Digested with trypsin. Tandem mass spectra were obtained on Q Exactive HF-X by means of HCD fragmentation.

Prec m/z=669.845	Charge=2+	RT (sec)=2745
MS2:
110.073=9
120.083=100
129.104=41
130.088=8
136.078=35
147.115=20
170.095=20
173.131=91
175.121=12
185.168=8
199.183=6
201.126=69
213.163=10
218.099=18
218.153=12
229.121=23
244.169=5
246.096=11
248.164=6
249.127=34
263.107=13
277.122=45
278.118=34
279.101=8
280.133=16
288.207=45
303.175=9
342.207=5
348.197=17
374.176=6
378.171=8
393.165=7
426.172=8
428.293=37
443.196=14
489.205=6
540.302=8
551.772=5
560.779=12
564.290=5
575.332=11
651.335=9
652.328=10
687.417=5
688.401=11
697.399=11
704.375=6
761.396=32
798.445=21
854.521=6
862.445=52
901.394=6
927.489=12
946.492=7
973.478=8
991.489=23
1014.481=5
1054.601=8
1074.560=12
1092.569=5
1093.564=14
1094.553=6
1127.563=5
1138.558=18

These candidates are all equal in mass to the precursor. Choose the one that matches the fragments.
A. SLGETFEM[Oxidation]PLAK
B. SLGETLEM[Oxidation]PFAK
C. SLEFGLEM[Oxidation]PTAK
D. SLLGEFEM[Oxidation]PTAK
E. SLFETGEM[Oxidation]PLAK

E, namely SLFETGEM[Oxidation]PLAK.

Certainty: confident, 99%
Fragment annotation: Imm-F at 120.083 | a2 at 173.131 | b2 at 201.126 | y8 at 862.445 | int. FE at 277.122 | y1-H2O at 129.104 | y4 at 428.293 | int. FE-CO at 249.127 | y7 at 761.396 | y9 at 991.489 | y8-CH4SO at 798.445 | y1 at 147.115 | y10 at 1138.558 | b3 at 348.197 | y10-H2O^2+ at 560.779 | y10-CH4SO at 1074.560 | y2 at 218.153 | y9-CH4SO at 927.489 | y7-CH4SO at 697.399 | y5 at 575.332 | y1-NH3 at 130.088 | int. FET at 378.171 | y9-H2O at 973.478 | y6 at 704.375